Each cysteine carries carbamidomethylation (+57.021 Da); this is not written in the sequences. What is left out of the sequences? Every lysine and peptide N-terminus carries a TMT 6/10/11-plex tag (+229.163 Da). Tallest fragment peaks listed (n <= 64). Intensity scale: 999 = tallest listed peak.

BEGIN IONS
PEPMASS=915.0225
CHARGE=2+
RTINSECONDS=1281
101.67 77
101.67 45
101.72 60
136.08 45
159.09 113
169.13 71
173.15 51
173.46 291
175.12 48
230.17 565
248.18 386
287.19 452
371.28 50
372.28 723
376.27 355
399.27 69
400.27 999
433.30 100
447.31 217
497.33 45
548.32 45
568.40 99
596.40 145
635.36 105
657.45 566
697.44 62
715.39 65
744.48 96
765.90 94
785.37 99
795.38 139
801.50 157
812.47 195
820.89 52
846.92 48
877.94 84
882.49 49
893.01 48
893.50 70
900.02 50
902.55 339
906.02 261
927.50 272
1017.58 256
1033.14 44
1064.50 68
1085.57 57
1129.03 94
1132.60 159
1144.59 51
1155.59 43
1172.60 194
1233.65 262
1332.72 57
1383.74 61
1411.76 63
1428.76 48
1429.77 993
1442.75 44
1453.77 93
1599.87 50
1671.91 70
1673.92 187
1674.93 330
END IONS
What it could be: {"GIPVTDDTGSPLAK": "secure"}
Modified residues: only the fixed ones | Mass error: -2.4 ppm | Matched intensity: 70% | Protein: D-arabinose 1-dehydrogenase [NAD(P)+]-like protein (CTHT_0046510, G0S9N3) | Position in protein: 259-272 | Protein's organism: Chaetomium thermophilum | Neutral mass: 1828.030 Da
Identified fragments: tag ion (230.17), b1 (287.19), a2 (372.28), y1 (376.27), b2 (400.27), y2 (447.31), b3 (497.33), a4 (568.40), b4 (596.40), y4 (657.45), b5 (697.44), y12^2 (715.39), y5 (744.48), y6 (801.50), b6 (812.47), y7 (902.55), p-H2O^2 (906.02), b7 (927.50), y8 (1017.58), b9 (1085.57), y9 (1132.60), b10 (1172.60), y10 (1233.65), y11 (1332.72), y12-H2O (1411.76), y12 (1429.77), b13 (1453.77)

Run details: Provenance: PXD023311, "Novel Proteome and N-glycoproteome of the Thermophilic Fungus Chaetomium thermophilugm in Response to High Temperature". Source organism: Thermochaetoides thermophila. Recorded for this sample: strain: CGMCC 3.17990; material: mycelium; medium: CCM medium; time: 3 days growth; temperature: 30, 50 and 55 °C mixed in one TMT set; fraction: 18. The proteins had been digested by trypsin. The peptide ions were fragmented by HCD; the mass spectrometer was Q Exactive Plus.